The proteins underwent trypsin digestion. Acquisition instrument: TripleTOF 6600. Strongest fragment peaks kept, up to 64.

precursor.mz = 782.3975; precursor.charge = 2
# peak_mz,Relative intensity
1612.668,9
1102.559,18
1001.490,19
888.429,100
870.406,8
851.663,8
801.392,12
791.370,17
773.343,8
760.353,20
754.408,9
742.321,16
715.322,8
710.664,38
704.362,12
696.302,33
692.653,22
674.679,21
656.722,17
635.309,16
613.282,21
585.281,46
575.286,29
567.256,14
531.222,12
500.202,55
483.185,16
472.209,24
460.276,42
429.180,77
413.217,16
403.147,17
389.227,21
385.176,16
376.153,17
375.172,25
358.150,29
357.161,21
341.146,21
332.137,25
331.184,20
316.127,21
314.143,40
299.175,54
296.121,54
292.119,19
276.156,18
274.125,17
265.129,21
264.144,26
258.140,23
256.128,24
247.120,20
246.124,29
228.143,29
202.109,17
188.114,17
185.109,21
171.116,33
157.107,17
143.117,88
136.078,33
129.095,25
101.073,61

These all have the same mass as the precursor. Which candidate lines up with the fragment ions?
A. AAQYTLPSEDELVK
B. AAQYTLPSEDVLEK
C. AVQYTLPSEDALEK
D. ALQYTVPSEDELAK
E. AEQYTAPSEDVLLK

Best fit: C
Tally of matched b and y ions: 0 for A, 1 for B, 7 for C, 3 for D and 0 for E.

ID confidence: almost certain, 99%
Fragment ions:
y2 276.156
y4 460.276
y7 791.370
y8 888.429
y10 1102.559
b2 171.116
b3 299.175
y8-H2O 870.406
a2 143.117
int. SEDA 403.147
int. PSEDA 500.202
int. PSEDAL 613.282
imm Y 136.078